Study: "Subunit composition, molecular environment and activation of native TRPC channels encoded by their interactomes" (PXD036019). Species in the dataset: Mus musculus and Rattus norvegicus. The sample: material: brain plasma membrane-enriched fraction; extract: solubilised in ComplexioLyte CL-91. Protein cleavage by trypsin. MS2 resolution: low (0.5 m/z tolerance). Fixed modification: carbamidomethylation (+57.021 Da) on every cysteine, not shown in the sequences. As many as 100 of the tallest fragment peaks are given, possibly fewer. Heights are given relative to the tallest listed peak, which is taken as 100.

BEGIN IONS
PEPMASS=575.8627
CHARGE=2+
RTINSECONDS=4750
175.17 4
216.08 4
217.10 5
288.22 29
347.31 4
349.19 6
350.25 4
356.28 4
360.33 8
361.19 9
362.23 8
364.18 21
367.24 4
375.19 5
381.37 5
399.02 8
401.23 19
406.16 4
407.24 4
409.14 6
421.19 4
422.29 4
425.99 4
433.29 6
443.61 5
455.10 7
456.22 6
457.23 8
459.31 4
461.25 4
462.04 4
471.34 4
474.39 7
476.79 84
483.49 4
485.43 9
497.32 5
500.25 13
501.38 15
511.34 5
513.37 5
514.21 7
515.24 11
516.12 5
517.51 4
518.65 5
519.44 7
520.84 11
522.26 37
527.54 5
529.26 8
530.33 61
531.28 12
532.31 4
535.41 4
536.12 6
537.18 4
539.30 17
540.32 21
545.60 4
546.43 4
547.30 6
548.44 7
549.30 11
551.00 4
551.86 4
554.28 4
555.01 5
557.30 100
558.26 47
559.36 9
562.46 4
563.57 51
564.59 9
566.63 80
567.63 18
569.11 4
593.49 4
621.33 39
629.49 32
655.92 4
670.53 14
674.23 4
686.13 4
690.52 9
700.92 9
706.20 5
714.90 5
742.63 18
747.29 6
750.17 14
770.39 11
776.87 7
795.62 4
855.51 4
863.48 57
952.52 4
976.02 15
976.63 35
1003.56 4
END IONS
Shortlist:
* (+27.99)-GLPILVELLR	0.90
PTMs: formylation on the N-terminus
Theoretical neutral mass: 1149.7121 Da
Intensity explained: 41%
Cleavages seen: 8 of 9
Order not fixed by the main ion series: G1-L2
Interpreted peaks: 476.79 (y(8)^2+), 566.63 (prec-H2O^2+), 530.33 (y(4)), 863.48 (b(8)), 621.33 (b(6)), 522.26 (b(5)), 976.63 (b(9)), 629.49 (y(5)), 288.22 (y(2)), 401.23 (y(3)), 742.63 (y(6)), 531.28 (y(4) 13C), 409.14 (b(4)), 952.52 (y(8)), 855.51 (y(7)), 175.17 (y(1))